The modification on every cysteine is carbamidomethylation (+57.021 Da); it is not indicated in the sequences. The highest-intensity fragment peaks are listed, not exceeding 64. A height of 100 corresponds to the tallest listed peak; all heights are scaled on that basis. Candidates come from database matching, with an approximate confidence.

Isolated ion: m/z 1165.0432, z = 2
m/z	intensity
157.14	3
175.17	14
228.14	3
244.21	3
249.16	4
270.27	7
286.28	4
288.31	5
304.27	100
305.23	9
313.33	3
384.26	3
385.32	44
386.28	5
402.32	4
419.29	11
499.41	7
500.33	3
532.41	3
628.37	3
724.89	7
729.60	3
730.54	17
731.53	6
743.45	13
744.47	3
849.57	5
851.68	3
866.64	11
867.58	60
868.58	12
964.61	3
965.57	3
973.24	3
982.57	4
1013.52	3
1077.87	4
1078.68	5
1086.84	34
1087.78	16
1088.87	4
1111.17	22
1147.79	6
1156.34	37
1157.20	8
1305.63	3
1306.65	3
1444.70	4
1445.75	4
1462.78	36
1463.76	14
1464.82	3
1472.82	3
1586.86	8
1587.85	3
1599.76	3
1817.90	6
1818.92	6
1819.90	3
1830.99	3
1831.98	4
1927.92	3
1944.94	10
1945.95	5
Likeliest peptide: RIN(+0.98)NEDNSQFKDHPTLN(+0.98)ER, probability 75%; or RINN(+0.98)EDNSQFKDHPTLN(+0.98)ER, probability 20%
Too few site-determining ions to place the modification firmly.
From protein: Serine/threonine-protein kinase tousled-like 1 (TLK1, Q9UKI8); Protein positions: 437-455; Precursor neutral mass: 2328.072 Da
What each peak is for the leading candidate:
157.14 y1-H2O
175.17 y1
270.27 b2
286.28 y2-H2O
304.27 y2
385.32 b3
386.28 b3 iso1
402.32 y3-NH3
419.29 y3
499.41 b4
500.33 b4 iso1
532.41 y4
628.37 b5
730.54 y6
731.53 y6 iso1
743.45 b6
744.47 b6 iso1
849.57 y7-H2O
851.68 y14(2+)
867.58 y7
868.58 y7 iso1
973.24 y16(2+)
982.57 y8
1086.84 y18(2+)
1156.34 parent-H2O(2+)
1444.70 b12-H2O
1445.75 b12-NH3
1462.78 b12
1463.76 b12 iso1
1472.82 y12
1586.86 y13
1587.85 y13 iso1
1599.76 b13
1830.99 y15
1927.92 y16-NH3
1944.94 y16
1945.95 y16 iso1

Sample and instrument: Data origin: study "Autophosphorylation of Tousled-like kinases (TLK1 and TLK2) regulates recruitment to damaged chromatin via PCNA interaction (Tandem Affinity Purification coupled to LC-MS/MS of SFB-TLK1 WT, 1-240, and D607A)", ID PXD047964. This one is from Homo sapiens. Recorded for this sample: strain: HEK293T; material: cells; treatment: tandem affinity purification with SFB-TLK1 bait; extract: streptavidin and S-protein affinity purified complexes. The peptides come from proteins digested with trypsin. The spectra were recorded on Orbitrap Fusion Lumos. The fragment scans are low resolution (about ±0.5 m/z).